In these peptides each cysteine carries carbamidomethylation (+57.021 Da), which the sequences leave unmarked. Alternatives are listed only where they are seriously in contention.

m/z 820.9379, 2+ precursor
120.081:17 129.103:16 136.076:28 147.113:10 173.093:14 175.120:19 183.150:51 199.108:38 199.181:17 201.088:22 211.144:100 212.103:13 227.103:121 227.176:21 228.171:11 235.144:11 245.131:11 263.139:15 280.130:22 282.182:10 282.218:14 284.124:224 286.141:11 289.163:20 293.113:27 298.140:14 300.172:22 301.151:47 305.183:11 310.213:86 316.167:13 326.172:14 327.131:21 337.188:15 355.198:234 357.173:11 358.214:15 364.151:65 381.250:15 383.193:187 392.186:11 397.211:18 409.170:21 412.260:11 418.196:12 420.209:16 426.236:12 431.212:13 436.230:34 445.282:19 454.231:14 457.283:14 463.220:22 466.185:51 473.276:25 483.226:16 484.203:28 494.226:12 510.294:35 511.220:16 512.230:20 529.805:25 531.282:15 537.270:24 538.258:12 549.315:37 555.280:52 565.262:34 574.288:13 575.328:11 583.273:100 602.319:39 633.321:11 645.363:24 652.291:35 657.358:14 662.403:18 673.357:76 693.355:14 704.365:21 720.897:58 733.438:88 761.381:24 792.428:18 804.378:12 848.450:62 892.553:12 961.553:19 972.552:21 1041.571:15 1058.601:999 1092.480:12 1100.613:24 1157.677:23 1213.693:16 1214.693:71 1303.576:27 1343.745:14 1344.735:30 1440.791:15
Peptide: EAPEGVPIDAIIFGGR (prob. 99%)
Mods: none; Molecular formula: C74H117N19O23; Intensity explained: 65%; Protein match: Phosphoenolpyruvate carboxykinase [GTP], mitochondrial (PCK2, Q16822); Residues: 439-454; Species: Homo sapiens; Order taken from the database: E1-A2, I8-D9
Matched peaks: 120.081 -> imm(F); 173.093 -> a(2); 175.120 -> y(1); 183.150 -> int PI-28; 199.108 -> int PE-28; 199.181 -> int II-28; 201.088 -> b(2); 211.144 -> int PI; 227.103 -> int PE; 227.176 -> int II; 280.130 -> b(3)-18; 284.124 -> int PEG; 286.141 -> int EGV; 289.163 -> y(3); 298.140 -> b(3); 310.213 -> int VPI; 326.172 -> int PID; 383.193 -> int PEGV; 397.211 -> int PIDA; 409.170 -> b(4)-18; 436.230 -> y(4); 445.282 -> int AIIF; 484.203 -> b(5); 510.294 -> int PIDAI; 529.805 -> y(10)^2; 549.315 -> y(5); 555.280 -> a(6); 565.262 -> b(6)-18; 583.273 -> b(6); 662.403 -> y(6); 720.897 -> y(14)^2; 733.438 -> y(7); 961.553 -> y(9); 1041.571 -> y(10)-17; 1058.601 -> y(10); 1157.677 -> y(11); 1214.693 -> y(12); 1343.745 -> y(13); 1440.791 -> y(14)

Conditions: Sample origin: Homo sapiens. These are HCD spectra.